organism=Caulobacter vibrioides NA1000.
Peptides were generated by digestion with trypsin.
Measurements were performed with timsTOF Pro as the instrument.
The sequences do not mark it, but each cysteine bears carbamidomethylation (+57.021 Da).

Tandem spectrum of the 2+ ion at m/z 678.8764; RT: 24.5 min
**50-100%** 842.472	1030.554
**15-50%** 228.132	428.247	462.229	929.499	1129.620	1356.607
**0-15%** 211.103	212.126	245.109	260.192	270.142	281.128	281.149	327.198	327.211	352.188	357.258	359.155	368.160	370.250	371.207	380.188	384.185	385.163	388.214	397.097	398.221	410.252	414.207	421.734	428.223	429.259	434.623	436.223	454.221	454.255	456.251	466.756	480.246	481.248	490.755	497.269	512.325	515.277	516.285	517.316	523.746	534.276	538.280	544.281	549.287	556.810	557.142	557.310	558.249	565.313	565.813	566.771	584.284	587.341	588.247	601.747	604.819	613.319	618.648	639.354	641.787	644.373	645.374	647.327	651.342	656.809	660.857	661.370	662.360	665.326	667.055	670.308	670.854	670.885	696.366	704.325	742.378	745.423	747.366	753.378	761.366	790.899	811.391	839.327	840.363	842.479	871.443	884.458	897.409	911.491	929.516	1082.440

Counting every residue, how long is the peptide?
13 amino acid residues.

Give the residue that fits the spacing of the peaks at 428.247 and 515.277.
The separation is 87.030, consistent with serine (S) at residue mass 87.032.

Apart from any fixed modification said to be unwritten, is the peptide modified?
No, none.

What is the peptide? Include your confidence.
INVTSPTGAQQLK (high)

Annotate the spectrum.
211.103 b2-NH3, 228.132 b2, 260.192 y2, 327.198 b3, 421.734 y8²⁺, 428.247 b4, 456.251 y9-H2O²⁺, 497.269 b5-H2O, 515.277 b5, 556.810 y11-NH3²⁺, 557.310 y11-NH3²⁺ 13C, 565.313 y11²⁺, 565.813 y11²⁺ 13C, 587.341 y5, 613.319 y12-H2O²⁺, 644.373 y6, 696.366 b7-NH3, 745.423 y7, 753.378 b8-NH3, 842.472 y8, 911.491 y9-H2O, 929.499 y9, 1030.554 y10, 1129.620 y11

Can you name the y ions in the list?
y2, y5, y6, y7, y8, y9, y10 and y11.

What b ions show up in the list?
b2, b3, b4 and b5.